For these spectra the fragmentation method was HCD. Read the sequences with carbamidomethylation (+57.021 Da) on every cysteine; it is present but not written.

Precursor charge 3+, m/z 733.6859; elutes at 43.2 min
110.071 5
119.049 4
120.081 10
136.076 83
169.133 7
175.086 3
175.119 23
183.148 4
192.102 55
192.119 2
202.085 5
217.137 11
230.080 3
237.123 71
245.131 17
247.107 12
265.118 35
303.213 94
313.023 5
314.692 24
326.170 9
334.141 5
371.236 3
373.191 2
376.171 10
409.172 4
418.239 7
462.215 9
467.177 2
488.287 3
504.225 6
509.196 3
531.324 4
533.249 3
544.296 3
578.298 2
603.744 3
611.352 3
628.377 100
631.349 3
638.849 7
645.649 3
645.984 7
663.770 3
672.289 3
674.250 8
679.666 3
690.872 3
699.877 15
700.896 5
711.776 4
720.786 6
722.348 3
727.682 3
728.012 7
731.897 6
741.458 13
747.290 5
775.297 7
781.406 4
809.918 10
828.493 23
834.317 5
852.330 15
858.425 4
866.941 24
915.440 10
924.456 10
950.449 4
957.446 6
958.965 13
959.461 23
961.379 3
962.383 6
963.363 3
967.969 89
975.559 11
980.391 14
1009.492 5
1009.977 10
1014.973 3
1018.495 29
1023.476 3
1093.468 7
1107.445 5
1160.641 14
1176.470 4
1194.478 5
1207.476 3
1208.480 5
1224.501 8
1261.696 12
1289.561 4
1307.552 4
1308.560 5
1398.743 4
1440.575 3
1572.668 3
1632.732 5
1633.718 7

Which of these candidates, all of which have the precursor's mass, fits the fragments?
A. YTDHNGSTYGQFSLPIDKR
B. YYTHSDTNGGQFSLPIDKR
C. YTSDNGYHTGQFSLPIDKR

Option: C; peptide: YTSDNGYHTGQFSLPIDKR.

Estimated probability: 99%
Labelled peaks:
- 110.071: imm. H
- 120.081: imm. F
- 136.076: imm. Y
- 175.119: y1
- 237.123: a2
- 247.107: b2-H2O
- 265.118: b2
- 303.213: y2
- 314.692: y5++
- 326.170: int(PID)
- 334.141: b3-H2O
- 371.236: y6++
- 418.239: y3
- 467.177: b4
- 488.287: y8++
- 531.324: y4
- 603.744: b11-H2O++
- 611.352: y5-NH3
- 628.377: y5
- 631.349: y11++
- 645.649: y17+++
- 645.984: y17+++ isotope
- 690.872: y12-H2O++
- 699.877: y12++
- 720.786: b13-H2O++
- 727.682: precursor-H2O+++
- 728.012: precursor-NH3+++
- 741.458: y6
- 781.406: y13++
- 809.918: y14++
- 828.493: y7
- 858.425: y15-NH3++
- 866.941: y15++
- 915.440: y16-H2O++
- 924.456: y16++
- 958.965: y17-H2O++
- 959.461: y17-NH3++
- 967.969: y17++
- 975.559: y8
- 1009.492: y18-H2O++
- 1009.977: y18-NH3++
- 1018.495: y18++
- 1160.641: y10
- 1224.501: b11
- 1261.696: y11
- 1398.743: y12
- 1440.575: b13-H2O